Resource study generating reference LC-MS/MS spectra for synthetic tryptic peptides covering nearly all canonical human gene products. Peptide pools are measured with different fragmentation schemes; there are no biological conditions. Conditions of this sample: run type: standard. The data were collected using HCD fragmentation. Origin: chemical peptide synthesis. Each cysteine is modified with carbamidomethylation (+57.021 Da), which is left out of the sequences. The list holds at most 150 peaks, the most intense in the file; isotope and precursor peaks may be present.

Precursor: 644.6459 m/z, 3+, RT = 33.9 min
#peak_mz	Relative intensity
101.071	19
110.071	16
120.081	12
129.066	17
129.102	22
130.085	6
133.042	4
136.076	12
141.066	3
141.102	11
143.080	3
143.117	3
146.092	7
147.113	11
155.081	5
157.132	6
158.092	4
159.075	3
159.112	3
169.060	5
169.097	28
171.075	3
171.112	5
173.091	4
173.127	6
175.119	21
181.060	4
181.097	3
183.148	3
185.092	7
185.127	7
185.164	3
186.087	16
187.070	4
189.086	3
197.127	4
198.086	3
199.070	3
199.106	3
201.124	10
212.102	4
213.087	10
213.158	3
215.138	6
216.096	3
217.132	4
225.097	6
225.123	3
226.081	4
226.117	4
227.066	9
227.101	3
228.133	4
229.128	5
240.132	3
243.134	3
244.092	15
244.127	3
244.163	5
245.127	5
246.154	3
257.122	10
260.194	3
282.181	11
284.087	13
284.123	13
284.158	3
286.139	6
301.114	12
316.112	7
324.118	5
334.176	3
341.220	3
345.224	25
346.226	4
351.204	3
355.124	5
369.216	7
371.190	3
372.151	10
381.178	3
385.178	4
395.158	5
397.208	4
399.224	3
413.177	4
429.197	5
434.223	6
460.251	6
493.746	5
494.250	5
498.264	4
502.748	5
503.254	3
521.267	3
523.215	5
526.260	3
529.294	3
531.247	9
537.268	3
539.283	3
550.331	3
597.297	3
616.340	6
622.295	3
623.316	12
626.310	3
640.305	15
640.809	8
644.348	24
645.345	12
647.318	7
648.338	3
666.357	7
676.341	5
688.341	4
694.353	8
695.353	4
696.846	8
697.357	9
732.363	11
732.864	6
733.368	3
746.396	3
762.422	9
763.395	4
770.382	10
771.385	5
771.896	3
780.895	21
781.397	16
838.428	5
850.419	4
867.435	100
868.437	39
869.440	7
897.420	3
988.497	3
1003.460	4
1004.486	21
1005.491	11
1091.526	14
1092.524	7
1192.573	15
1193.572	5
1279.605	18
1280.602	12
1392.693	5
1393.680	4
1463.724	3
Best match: AGQDPALSTSHPFYDVAR (prob. 99%)
Monoisotopic mass: 1930.9173 Da
Neutral mass: 1930.916 Da
Order not shown by the fragments: A1-G2
Peaks accounted for:
175.119 y1
246.154 y2
345.224 y3
460.251 y4
623.316 y5
770.382 y6
867.435 y7
434.223 y7^2+
1004.486 y8
502.748 y8^2+
1091.526 y9
1192.573 y10
1279.605 y11
640.305 y11^2+
1392.693 y12
696.846 y12^2+
1463.724 y13
732.363 y13^2+
780.895 y14^2+
129.066 b2
257.122 b3
372.151 b4
158.092 y1-NH3
493.746 y8-H2O^2+
688.341 y12-NH3^2+
355.124 b4-NH3
523.215 b6-NH3
101.071 a2
229.128 a3
141.102 internal-PA-CO
143.117 internal-VA-CO
157.132 internal-AL-CO
169.097 internal-PA
171.075 internal-ST-H2O
171.112 internal-VA
173.127 internal-LS-CO
185.092 internal-DP-CO
185.127 internal-AL
186.087 internal-GQ
189.086 internal-ST
201.124 internal-LS
213.087 internal-DP
216.096 internal-QD-CO
217.132 internal-PF-CO
225.097 internal-SH
244.092 internal-QD
245.127 internal-PF
282.181 internal-PAL
284.123 internal-DPA
286.139 internal-DVA
301.114 internal-GQD
369.216 internal-PALS
397.208 internal-DPAL
413.177 internal-STSH
110.071 imm(H)
120.081 imm(F)
136.076 imm(Y)
346.226 y3 isotope
494.250 y8-H2O^2+ isotope
503.254 y8^2+ isotope
640.809 y11^2+ isotope
732.864 y13^2+ isotope
733.368 y13^2+ 2nd isotope
771.385 y6 isotope
781.397 y14^2+ isotope
868.437 y7 isotope
869.440 y7 2nd isotope
1005.491 y8 isotope
1092.524 y9 isotope
1193.572 y10 isotope
1280.602 y11 isotope